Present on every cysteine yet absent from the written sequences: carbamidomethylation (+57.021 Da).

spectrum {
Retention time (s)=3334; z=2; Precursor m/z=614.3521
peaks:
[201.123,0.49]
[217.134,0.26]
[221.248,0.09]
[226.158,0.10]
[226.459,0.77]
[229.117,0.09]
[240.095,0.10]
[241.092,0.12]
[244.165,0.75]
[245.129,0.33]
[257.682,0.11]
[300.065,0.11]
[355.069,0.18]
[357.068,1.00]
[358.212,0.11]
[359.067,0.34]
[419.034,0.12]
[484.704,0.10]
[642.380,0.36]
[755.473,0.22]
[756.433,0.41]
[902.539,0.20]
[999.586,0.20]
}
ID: DLPFIGLLDPK
Assignment confidence: 0.99
Chemical formula: C59H94N12O16 | Mass error: -1.2 ppm | Share of listed intensity explained: 52% | Bond coverage: 6 of 10 | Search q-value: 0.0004
Peak assignments:
* 244.165 = y2
* 201.123 = a2
* 756.433 = b7
* 642.380 = y6
* 245.129 = PF internal
* 217.134 = PF-28 internal
* 755.473 = y7
* 902.539 = y8
* 999.586 = y9
* 358.212 = LPF internal
* 229.117 = b2

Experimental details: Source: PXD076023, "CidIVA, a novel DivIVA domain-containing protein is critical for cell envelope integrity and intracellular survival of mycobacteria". Conditions of this sample: organism: Mycobacterium smegmatis; material: cell lysate immunoprecipitate; treatment: anti-FLAG pull-down; time: 12 h growth. The peptides result from digestion with trypsin. Tandem mass spectra were obtained on orbitrap by means of HCD fragmentation.